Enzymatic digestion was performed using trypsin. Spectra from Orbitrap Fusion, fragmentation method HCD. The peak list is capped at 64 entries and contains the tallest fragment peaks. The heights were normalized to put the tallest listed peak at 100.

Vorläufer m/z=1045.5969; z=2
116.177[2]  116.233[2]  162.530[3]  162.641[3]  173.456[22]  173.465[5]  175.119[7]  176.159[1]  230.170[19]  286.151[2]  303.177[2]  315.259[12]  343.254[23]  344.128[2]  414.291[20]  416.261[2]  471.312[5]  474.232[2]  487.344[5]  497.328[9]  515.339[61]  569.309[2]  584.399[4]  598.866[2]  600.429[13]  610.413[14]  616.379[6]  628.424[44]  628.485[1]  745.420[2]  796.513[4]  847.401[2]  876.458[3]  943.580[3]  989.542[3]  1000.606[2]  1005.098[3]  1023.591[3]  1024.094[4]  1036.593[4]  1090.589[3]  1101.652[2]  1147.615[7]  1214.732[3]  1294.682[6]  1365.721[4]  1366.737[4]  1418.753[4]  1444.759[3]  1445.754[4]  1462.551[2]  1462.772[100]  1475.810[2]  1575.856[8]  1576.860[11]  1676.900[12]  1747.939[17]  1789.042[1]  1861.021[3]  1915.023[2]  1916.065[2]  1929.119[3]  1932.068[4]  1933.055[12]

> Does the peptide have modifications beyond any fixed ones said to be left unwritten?
Yes. On the peptide: a TMT 6/10/11-plex tag on the N-terminus.

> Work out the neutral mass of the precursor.
2089.179 Da, which is the difference m/z − 1.00728 multiplied by 2.

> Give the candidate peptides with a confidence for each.
- (tmt)-IATIPAFGTIMETVIQR [secure, 99%]

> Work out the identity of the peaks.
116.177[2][?]  116.233[2][?]  162.530[3][?]  162.641[3][?]  173.456[22][?]  173.465[5][?]  175.119[7][y1]  176.159[1][?]  230.170[19][cleaved tag]  286.151[2][y2-17]  303.177[2][y2]  315.259[12][a1]  343.254[23][b1]  344.128[2][?]  414.291[20][b2]  416.261[2][y3]  471.312[5][?]  474.232[2][PAFGT internal]  487.344[5][a3]  497.328[9][b3-18]  515.339[61][b3]  569.309[2][?]  584.399[4][?]  598.866[2][?]  600.429[13][a4]  610.413[14][b4-18]  616.379[6][y5]  628.424[44][b4]  628.485[1][?]  745.420[2][y6]  796.513[4][b6]  847.401[2][?]  876.458[3][y7]  943.580[3][b7]  989.542[3][y8]  1000.606[2][b8]  1005.098[3][?]  1023.591[3][?]  1024.094[4][?]  1036.593[4][precursor-18^2]  1090.589[3][y9]  1101.652[2][b9]  1147.615[7][y10]  1214.732[3][b10]  1294.682[6][y11]  1365.721[4][y12]  1366.737[4][?]  1418.753[4][?]  1444.759[3][y13-18]  1445.754[4][y13-17]  1462.551[2][?]  1462.772[100][y13]  1475.810[2][?]  1575.856[8][b13]  1576.860[11][b13 isotope]  1676.900[12][y15]  1747.939[17][y16]  1789.042[1][?]  1861.021[3][?]  1915.023[2][?]  1916.065[2][b16]  1929.119[3][?]  1932.068[4][?]  1933.055[12][?]

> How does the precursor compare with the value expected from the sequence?
Theory gives m/z 1045.5977; the error is then -0.8 ppm.

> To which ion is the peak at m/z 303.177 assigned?
The m/z 303.177 peak is y2, meaning the last 2 residues (QR), charge 1+.